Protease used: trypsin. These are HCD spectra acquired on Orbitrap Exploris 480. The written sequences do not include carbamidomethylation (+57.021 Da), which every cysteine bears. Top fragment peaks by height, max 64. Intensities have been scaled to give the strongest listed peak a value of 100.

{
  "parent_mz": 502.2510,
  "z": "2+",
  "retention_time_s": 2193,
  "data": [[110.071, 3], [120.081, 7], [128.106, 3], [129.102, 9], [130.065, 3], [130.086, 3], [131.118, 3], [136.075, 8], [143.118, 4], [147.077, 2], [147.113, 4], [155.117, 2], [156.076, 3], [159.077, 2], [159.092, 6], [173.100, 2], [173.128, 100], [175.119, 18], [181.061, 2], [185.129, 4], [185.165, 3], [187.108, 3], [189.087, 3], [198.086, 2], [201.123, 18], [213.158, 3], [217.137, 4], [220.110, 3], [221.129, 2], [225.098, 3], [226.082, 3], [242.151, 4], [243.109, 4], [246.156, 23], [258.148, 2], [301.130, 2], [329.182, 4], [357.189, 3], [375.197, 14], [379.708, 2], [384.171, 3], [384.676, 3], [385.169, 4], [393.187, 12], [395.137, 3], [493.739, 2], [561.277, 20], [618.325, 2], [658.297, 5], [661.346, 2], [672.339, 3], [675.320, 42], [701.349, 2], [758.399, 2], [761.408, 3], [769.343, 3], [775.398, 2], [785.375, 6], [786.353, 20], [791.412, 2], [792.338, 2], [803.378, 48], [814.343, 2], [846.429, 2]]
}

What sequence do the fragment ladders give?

The precursor is at m/z 502.2510, its charge is 2+, and its neutral mass is 1002.487 Da.

Reading from the C-terminal end, the y series starts at water plus a proton (19.018):
y1 175.119: +156.101 = R
y2 246.156: +71.037 = A
y3 375.197: +129.041 = E
y4 561.277: +186.080 = W
y5 675.320: +114.043 = N
y6 803.378: +128.058 = Q
MH+ minus the last y ion: 200.12 = tentatively L/I + S, or T + V, order unknown

b ladder (N-terminus first), start = proton (1.007):
b2 201.123: +200.116 = tentatively L/I + S, or T + V, order unknown
b3 329.182: +128.059 = Q

Partial sequence: [200.116]QNWEAR.

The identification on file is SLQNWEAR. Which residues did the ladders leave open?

SL accounts for the 200.116 gap (calc. 200.116).
Total: 1002.488 Da calculated, 1002.487 Da from the precursor.

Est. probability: 0.99
Explained peaks: {"y(1)": 175.12, "y(2)": 246.16, "y(3)": 375.20, "y(4)": 561.28, "y(5)": 675.32, "y(6)": 803.38, "b(2)": 201.12, "b(3)": 329.18, "y(3)-18": 357.19, "y(5)-17": 658.30, "y(6)-18": 785.38, "y(6)-17": 786.35, "y(6)-18(2+)": 393.19, "a(2)": 173.13, "prec-17(2+)": 493.74, "internal LQ": 242.15, "internal QN": 243.11, "internal NW": 301.13, "imm(W)": 159.09}